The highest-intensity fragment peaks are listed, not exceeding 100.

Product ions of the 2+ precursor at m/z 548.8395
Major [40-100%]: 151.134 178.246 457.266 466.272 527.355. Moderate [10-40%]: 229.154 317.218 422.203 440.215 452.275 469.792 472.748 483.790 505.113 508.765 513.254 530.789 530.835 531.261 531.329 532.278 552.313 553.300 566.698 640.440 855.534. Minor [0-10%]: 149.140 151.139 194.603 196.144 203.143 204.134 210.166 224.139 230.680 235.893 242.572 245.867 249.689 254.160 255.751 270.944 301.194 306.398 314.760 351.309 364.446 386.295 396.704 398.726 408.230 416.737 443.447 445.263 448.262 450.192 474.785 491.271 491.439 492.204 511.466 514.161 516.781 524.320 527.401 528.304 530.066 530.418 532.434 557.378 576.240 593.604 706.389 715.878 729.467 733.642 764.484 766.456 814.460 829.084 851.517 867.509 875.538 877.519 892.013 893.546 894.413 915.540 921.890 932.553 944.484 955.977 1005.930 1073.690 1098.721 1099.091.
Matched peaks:
mz,ion
204.13,y2
317.22,y3
527.36,y5
640.44,y6
855.53,y8
893.55,b8
224.14,b2-H2O
440.22,b4-NH3
552.31,b5-H2O
553.30,b5-NH3
875.54,b8-H2O
932.55,b9-H2O
Peptide: QLSQIPLLGK
Estimated probability: 99%
Competing matches: none
Modifications: none | Theoretical neutral mass: 1095.6652 Da | Precursor error: -0.7 ppm | Bond coverage: 5 of 9 | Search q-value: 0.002 | Protein: Protein downstream neighbor of Son (DONSON, Q9NYP3) | Position in protein: 540-549 | Neutral mass: 1095.664 Da

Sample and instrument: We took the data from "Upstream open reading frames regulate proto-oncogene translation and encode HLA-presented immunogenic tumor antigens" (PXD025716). The biological source of the sample is Homo sapiens. Sample conditions: material: CD34-enriched hematopoietic progenitor cells from mobilized blood; clinical group: benign (no hematological malignancy); extract: HLA class I peptides (W6/32 immunoaffinity); method: nano-LC-MS/MS, Orbitrap Fusion Lumos, CID, positive. No protease was added before measurement. Peptides were fragmented with CID.